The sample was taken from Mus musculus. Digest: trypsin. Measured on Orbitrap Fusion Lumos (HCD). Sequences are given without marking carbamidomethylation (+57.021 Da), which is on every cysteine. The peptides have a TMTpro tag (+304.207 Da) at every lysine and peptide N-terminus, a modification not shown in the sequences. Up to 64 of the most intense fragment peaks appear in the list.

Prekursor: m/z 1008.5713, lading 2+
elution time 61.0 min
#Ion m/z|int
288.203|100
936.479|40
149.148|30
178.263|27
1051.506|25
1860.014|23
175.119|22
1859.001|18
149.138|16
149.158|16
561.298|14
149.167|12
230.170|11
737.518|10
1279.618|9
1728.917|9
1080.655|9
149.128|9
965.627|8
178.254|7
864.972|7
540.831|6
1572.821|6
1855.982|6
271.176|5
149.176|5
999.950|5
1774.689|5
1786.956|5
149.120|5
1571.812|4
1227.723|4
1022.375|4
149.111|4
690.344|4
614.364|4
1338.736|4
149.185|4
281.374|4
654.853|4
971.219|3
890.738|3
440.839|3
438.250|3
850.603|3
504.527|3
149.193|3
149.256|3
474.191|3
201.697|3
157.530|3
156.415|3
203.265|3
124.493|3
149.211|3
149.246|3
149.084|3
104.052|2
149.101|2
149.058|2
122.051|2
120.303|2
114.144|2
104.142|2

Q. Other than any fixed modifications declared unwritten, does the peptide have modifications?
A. No, none.

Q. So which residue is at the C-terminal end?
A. It is arginine (R).

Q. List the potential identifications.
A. KLDDFVETGDIR 99%

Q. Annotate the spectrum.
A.
175.119,y1
271.176,y2-17
288.203,y2
561.298,y5
690.344,y6
737.518,b1
850.603,b2
864.972,b10^2
936.479,y8
965.627,b3
1051.506,y9
1080.655,b4
1227.723,b5
1279.618,y11
1728.917,b10